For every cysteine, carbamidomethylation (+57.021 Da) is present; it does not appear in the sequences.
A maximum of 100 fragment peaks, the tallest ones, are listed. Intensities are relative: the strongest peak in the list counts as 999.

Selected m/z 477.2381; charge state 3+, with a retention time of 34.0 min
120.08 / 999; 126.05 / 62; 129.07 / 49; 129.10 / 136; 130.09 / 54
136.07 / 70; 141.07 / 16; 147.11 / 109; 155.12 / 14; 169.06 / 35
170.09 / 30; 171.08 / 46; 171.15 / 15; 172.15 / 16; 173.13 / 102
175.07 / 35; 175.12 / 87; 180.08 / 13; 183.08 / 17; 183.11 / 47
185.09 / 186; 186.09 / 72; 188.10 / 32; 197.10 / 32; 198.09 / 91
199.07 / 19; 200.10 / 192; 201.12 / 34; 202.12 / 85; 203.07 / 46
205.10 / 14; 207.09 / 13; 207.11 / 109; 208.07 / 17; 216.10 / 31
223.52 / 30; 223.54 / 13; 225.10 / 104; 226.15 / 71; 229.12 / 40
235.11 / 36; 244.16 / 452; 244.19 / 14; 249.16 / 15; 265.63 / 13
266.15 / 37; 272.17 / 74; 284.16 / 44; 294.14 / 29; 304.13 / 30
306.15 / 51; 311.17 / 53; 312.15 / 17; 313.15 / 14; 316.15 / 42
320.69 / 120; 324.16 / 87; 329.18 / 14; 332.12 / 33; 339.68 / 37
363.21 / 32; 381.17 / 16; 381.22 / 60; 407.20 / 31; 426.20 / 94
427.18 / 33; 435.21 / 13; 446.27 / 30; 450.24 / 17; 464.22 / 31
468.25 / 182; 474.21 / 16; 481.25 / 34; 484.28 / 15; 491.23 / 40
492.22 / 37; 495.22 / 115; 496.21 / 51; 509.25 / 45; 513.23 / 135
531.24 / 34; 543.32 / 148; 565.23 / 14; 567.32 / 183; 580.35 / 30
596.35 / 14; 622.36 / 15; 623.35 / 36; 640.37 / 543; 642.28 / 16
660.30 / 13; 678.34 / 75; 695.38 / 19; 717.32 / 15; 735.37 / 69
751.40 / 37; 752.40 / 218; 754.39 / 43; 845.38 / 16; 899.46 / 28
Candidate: QSIDSFGQVSHPK
Confidence: 99%
Modified residues: none
Elemental formula: C62H96N18O21
Theoretical neutral mass: 1428.6997 Da
Explained intensity: 56%
Bonds covered: 10 of 12
Stretches of unproven order: Q1-S2, D4-S5
Fragment annotation: imm(F) at 120.08, y1-H2O at 129.10, y1-NH3 at 130.09, y1 at 147.11, int(SI-CO) at 173.13, int(DS-CO) at 175.07, int(SI-H2O) at 183.11, int(GQ) at 186.09, a2 at 188.10, int(SH-CO) at 197.10, b2-H2O at 198.09, b2-NH3 at 199.07, int(SI) at 201.12, int(DS) at 203.07, int(FG) at 205.10, b2 at 216.10, int(SH) at 225.10, y2-H2O at 226.15, int(ID) at 229.12, y2 at 244.16, int(VSH-H2O) at 306.15, b3-H2O at 311.17, b3-NH3 at 312.15, int(SID) at 316.15, int(VSH) at 324.16, b3 at 329.18, y6-NH3^2 at 339.68, y3-H2O at 363.21, y3 at 381.22, b4-H2O at 426.20, b4-NH3 at 427.18, y8^2 at 450.24, y4 at 468.25, b5-H2O at 513.23, b5 at 531.24, y5 at 567.32, b6-H2O at 660.30, y6 at 695.38, b7-H2O at 717.32, y7-NH3 at 735.37, y7 at 752.40, b8-H2O at 845.38

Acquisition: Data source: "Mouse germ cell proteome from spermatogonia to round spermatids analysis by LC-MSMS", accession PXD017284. The biological source of the sample is Mus musculus. Enzyme: trypsin. Acquisition details: instrument Q Exactive HF, fragmentation HCD.